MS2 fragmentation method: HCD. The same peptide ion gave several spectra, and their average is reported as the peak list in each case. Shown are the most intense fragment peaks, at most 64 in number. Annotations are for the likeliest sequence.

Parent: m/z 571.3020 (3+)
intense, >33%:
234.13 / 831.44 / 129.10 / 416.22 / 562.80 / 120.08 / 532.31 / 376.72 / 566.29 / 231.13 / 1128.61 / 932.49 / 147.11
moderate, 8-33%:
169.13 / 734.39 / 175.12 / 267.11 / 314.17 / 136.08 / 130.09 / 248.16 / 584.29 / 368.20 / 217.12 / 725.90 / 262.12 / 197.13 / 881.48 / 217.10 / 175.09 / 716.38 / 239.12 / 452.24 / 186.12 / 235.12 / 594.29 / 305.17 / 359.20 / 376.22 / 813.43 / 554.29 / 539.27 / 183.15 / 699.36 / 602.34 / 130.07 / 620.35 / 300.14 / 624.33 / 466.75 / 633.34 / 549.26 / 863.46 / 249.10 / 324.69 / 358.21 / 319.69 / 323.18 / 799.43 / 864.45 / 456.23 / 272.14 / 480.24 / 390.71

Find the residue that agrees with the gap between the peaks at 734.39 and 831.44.
The difference is 97.05, which corresponds to proline (P), residue mass 97.05.

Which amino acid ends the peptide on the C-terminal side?
Lysine, K.

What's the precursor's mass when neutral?
1710.884 Da. Working: subtract the proton mass 1.00728 from the m/z, then multiply by 3.

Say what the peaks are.
147.11: y1+ +K | 248.16: y2+ +T | 376.22: y3+ +Q | 532.31: y5+ +GV | 734.39: y6+ +W[Oxidation] | 831.44: y7+ +P | 416.22: y7++ | 932.49: y8+ +T | 466.75: y8++ | 1128.61: y10+ +PV | 633.34: y11++ +H | 725.90: y13++ +GK | 799.43: y14++ +F | 262.12: b2+ +NF | 584.29: b5+ +GKH | 390.71: b7++ +PV | 129.10: y1-H2O+ | 130.09: y1-NH3+ | 358.21: y3-H2O+ | 359.20: y3-NH3+ | 716.38: y6-H2O+ | 813.43: y7-H2O+ | 624.33: y11-H2O++ | 566.29: b5-H2O+ | 863.46: b8-H2O+ | 864.45: b8-NH3+ | 234.13: a2+ | 169.13: internal PV-CO | 186.12: internal GK | 197.13: internal PV | 235.12: internal HP | 272.14: internal PW[Oxidation]-CO | 300.14: internal PW[Oxidation] | 323.18: internal GKH | 456.23: internal PW[Oxidation]GV | 120.08: imm(F)

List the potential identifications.
NFGKHPVTPW[Oxidation]GVQTK
Estimated confidence: 99%
Competing matches: -

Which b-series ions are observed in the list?
b2, b5 and b7.

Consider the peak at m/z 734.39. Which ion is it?
What appears at m/z 734.39 is y6+, namely the last 6 residues (WGVQTK), charge 1+.

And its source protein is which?
Large ribosomal subunit protein uL2 (rplB, P60422), residues 239 to 253.